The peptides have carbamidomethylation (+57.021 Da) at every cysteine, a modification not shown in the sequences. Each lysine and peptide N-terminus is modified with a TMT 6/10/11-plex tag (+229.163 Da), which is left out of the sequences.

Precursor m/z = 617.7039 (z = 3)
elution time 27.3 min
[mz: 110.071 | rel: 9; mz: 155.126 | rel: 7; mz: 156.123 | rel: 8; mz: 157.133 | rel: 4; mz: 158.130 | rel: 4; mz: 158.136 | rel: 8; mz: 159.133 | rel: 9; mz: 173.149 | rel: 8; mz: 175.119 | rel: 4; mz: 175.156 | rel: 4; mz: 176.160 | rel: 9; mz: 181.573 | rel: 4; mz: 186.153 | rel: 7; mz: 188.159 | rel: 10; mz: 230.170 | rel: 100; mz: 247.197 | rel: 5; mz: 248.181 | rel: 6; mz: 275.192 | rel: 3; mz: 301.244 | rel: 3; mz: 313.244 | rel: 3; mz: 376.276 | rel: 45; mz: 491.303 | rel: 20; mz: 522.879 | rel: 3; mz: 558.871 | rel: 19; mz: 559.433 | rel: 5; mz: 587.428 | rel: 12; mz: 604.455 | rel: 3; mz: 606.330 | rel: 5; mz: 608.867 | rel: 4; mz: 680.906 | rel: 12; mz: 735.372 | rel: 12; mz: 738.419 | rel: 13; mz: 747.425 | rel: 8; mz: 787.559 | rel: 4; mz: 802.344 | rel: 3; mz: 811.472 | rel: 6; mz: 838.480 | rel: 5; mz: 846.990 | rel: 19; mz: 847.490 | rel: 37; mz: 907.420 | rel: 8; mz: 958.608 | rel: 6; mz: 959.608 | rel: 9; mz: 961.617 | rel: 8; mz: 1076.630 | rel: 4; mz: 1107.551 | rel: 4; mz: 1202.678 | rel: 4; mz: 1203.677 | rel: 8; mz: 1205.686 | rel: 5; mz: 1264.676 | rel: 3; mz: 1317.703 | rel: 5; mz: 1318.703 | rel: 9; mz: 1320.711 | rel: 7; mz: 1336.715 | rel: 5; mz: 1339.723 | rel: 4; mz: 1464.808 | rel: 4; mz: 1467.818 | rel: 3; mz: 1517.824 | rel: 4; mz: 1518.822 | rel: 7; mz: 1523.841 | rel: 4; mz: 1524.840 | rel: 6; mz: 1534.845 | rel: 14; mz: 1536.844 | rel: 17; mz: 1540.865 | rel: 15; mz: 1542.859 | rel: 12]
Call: KKGDEDDK
Estimated probability: 99%
Not ruled out: none in contention
PTMs: only the fixed ones
Molecular formula: C69[13C]16H143N15[15N]4O25
Monoisotopic mass: 1850.0921 Da
Mass error: -1.2 ppm
From protein: Proteasome activator complex subunit 1 (Psme1, P97371)
Organism: Mus musculus
Measured neutral mass: 1850.090 Da
Matched peaks: 230.17 is cleaved tag, 376.28 is y1, 491.30 is y2, 558.87 is b4^2, 559.43 is a1, 587.43 is b1, 606.33 is y3, 680.91 is b6^2, 735.37 is y4, 738.42 is b7^2, 907.42 is y6, 1264.68 is y7

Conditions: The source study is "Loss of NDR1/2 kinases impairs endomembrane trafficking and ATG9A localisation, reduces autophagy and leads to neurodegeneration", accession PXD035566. Species: Mus musculus. Protease for the digest: trypsin. Spectra from Orbitrap Eclipse, fragmentation method HCD.